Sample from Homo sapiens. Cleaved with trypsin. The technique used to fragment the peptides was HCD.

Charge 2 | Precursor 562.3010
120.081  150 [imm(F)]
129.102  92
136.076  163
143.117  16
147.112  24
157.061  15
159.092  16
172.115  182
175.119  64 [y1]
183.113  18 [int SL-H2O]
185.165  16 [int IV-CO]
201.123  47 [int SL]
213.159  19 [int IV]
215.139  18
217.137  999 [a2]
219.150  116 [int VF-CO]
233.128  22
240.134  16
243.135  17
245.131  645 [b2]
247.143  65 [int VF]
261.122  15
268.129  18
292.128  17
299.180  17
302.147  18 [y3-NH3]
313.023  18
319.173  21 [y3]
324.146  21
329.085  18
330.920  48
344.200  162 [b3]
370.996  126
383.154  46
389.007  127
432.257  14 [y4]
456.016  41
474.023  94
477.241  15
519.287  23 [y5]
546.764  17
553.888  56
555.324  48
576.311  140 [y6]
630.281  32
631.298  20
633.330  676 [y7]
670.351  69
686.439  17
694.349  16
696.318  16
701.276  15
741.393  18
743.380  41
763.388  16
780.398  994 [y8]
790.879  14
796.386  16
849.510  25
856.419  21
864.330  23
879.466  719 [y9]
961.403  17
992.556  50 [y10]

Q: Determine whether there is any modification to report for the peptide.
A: None.

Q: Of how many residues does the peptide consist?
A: Its length is 11 residues.

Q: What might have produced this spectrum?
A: MIVFGGSLGSR (firm, 99%)

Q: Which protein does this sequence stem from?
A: F-box only protein 42 (FBXO42, Q6P3S6), residues 244 to 254.

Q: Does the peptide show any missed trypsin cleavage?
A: Zero missed sites.

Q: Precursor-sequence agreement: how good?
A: Since the calculated m/z is 562.3001, the error works out to +1.7 ppm.

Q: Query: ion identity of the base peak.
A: The ion observed at m/z 217.137 is a2. It represents the first 2 residues (MI), charge 1+, minus CO.